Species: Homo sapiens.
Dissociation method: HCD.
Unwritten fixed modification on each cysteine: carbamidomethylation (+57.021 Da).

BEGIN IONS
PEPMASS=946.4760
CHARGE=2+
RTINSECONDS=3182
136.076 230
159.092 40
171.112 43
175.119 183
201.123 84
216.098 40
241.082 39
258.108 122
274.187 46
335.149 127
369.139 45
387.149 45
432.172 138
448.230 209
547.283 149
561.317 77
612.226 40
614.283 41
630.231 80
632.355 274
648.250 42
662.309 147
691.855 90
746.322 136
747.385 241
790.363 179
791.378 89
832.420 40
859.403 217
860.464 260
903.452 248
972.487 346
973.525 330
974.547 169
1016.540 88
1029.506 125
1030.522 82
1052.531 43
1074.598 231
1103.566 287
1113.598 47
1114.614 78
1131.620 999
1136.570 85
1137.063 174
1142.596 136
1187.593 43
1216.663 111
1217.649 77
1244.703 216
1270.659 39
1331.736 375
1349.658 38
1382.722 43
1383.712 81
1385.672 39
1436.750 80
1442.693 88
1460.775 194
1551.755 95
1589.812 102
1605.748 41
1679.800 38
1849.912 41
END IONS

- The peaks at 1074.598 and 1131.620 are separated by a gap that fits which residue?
  With a residue mass of 57.021, glycine (G) matches the gap of 57.022.

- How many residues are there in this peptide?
  The peptide has 17 residues.

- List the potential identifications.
  SSQEESIGTLLDAIICR
Confidence: 0.99
Could also be: nothing close

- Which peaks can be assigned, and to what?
  1131.62 (y10); 1331.74 (y12); 632.36 (y5); 860.46 (y7); 747.39 (y6); 1074.60 (y9); 1244.70 (y11); 448.23 (y3); 1460.78 (y13); 175.12 (y1); 432.17 (b4); 335.15 (y2); 258.11 (internal QE); 1589.81 (y14); 201.12 (internal SI); 630.23 (b6-H2O); 561.32 (y4); 1113.60 (y10-H2O); 387.15 (internal QEE); 369.14 (internal QEE-H2O); 171.11 (internal IG); 648.25 (b6); 216.10 (internal SQ)

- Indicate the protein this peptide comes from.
  EKC/KEOPS complex subunit TPRKB (TPRKB, Q9Y3C4), residues 152 to 168.

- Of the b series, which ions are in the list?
  b4 and b6.

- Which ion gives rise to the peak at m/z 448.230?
  The peak at m/z 448.230 is the ion y3, which here means the last 3 residues (ICR), charge 1+.

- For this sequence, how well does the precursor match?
  The calculated m/z equals 946.4751; accordingly, the error equals +0.9 ppm.